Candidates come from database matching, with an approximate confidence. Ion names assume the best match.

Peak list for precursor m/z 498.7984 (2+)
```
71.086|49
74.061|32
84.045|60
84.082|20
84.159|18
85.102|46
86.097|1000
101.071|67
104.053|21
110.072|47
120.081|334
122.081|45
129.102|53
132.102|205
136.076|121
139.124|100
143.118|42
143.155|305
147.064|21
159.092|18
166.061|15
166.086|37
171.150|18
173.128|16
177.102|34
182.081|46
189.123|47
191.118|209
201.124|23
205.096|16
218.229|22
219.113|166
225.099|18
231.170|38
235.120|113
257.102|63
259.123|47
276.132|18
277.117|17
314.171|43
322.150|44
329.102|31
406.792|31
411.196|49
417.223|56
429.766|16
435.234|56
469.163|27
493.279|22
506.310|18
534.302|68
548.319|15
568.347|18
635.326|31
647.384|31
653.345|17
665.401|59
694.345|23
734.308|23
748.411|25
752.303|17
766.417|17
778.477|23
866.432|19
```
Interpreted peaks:
| m/z | ion |
|---|---|
| 132.102 | y1 +L |
| 231.170 | y2 +V |
| 568.347 | y5 +HSI |
| 665.401 | y6 +P |
| 778.477 | y7 +I |
| 219.113 | b2 +AF |
| 653.345 | b6 |
| 766.417 | b7 +I |
| 647.384 | y6-H2O |
| 635.326 | b6-H2O |
| 748.411 | b7-H2O |
| 191.118 | a2 |
| 173.128 | internal SI-CO |
| 201.124 | internal SI |
| 225.099 | internal HS |
| 235.120 | internal PH |
| 322.150 | internal PHS |
| 435.234 | internal IPHS |
| 534.302 | internal PHSIV |
| 86.097 | L/I immonium |
| 110.072 | H immonium |
| 120.081 | F immonium |
Assignment: AFIPHSIVL
Reliability: 99%
Modified residues: none | Elemental formula: C49H77N11O11 | Mass error: +1.8 ppm | Cleavages seen: 6 of 8 | Taxon: Homo sapiens | Measured neutral mass: 995.582 Da

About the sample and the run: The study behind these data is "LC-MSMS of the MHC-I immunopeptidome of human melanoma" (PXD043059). The sample comes from Homo sapiens. The sample: extract: MHC class I immunoprecipitated peptides. These peptides were analyzed without prior protease digestion. Instrument of acquisition: orbitrap.